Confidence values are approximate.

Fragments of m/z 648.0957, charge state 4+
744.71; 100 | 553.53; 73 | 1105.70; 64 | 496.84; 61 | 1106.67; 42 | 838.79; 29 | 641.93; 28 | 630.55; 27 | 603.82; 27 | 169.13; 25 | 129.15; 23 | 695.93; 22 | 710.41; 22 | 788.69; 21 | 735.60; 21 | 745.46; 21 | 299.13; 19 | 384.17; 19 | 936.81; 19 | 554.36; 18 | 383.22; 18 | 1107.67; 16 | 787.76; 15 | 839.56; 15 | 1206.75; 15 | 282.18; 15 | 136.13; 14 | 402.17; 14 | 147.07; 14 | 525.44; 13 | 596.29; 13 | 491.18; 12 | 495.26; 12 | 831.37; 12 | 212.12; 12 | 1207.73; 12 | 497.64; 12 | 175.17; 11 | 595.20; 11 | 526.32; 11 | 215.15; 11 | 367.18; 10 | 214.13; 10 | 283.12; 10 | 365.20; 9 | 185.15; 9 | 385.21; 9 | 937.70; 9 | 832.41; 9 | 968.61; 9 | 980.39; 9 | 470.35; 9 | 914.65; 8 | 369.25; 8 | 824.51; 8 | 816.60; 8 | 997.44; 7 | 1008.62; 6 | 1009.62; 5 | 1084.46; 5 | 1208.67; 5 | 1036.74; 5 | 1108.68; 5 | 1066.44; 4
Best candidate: GSSSTPNSPVTSPALTPGQINAHLKK
Probability: 99%
PTMs: none
Calculated monoisotopic mass: 2588.3558 Da
Error: -0.8 ppm
Cleavages seen: 12 of 25
Organism: Mus musculus
Precursor neutral mass: 2588.354 Da
Peaks accounted for:
- 744.71: y14++
- 553.53: y10++
- 1105.70: y10
- 496.84: y14+++
- 1106.67: y10 M+1
- 838.79: y16++
- 129.15: y1-H2O
- 695.93: y13++
- 710.41: y6
- 936.81: y18++
- 1206.75: y11
- 402.17: b5-H2O
- 147.07: y1
- 525.44: y4
- 596.29: y5
- 1207.73: y11 M+1
- 214.13: b3-H2O
- 980.39: y19++
- 914.65: b10
- 1008.62: y9
- 1084.46: b12-H2O

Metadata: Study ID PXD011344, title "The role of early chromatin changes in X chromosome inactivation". Sample organism: Mus musculus. Conditions of this sample: strain: TX1072 female embryonic stem cell line or derived clone; material: embryonic stem cell nuclear extract; extract: anti-FLAG immunoprecipitation, on-bead digest. Peptides were generated by digestion with trypsin. Spectra were acquired by HCD fragmentation; the instrument was Orbitrap Fusion. Expect fragment mass errors of up to 0.5 m/z.